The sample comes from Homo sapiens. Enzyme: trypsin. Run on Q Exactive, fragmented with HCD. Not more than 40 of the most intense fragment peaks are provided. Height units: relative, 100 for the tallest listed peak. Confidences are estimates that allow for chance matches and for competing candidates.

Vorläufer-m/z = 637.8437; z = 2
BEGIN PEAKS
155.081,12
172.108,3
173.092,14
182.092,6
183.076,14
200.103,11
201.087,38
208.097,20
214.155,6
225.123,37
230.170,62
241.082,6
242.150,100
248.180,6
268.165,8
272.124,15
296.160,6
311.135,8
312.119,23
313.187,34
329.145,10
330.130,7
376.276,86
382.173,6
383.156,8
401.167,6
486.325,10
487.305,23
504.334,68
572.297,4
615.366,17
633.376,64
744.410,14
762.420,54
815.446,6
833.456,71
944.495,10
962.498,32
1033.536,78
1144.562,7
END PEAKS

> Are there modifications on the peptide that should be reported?
Yes, this peptide has a TMT 6/10/11-plex tag on K9.

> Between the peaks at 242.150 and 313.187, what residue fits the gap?
The match is alanine (A): gap 71.037, residue mass 71.037.

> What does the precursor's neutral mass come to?
(m/z − 1.00728) × 2 = 1273.673 Da.

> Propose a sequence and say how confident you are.
LQAEAEEQK[+229.1629]
Probability correct: 99%

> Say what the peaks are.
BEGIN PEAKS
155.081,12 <unassigned>
172.108,3 <internal QA-28>
173.092,14 <internal AE-28>
182.092,6 <unassigned>
183.076,14 <internal AE-18>
200.103,11 <internal QA>
201.087,38 <internal AE>
208.097,20 <unassigned>
214.155,6 <a2>
225.123,37 <b2-17>
230.170,62 <whole tag>
241.082,6 <unassigned>
242.150,100 <b2>
248.180,6 <unassigned>
268.165,8 <unassigned>
272.124,15 <internal AEA>
296.160,6 <b3-17>
311.135,8 <internal QAE-18>
312.119,23 <internal EAE-18>
313.187,34 <b3>
329.145,10 <internal QAE>
330.130,7 <internal EAE>
376.276,86 <y1>
382.173,6 <unassigned>
383.156,8 <unassigned>
401.167,6 <internal AEAE>
486.325,10 <y2-18>
487.305,23 <y2-17>
504.334,68 <y2>
572.297,4 <y8-18^2>
615.366,17 <y3-18>
633.376,64 <y3>
744.410,14 <y4-18>
762.420,54 <y4>
815.446,6 <y5-18>
833.456,71 <y5>
944.495,10 <y6-18>
962.498,32 <y6>
1033.536,78 <y7>
1144.562,7 <y8-17>
END PEAKS

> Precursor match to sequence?
The error is +0.9 ppm, given a calculated m/z of 637.8431.

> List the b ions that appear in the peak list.
b2 and b3.

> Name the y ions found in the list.
y1, y2, y3, y4, y5, y6 and y7.

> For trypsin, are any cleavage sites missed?
None present.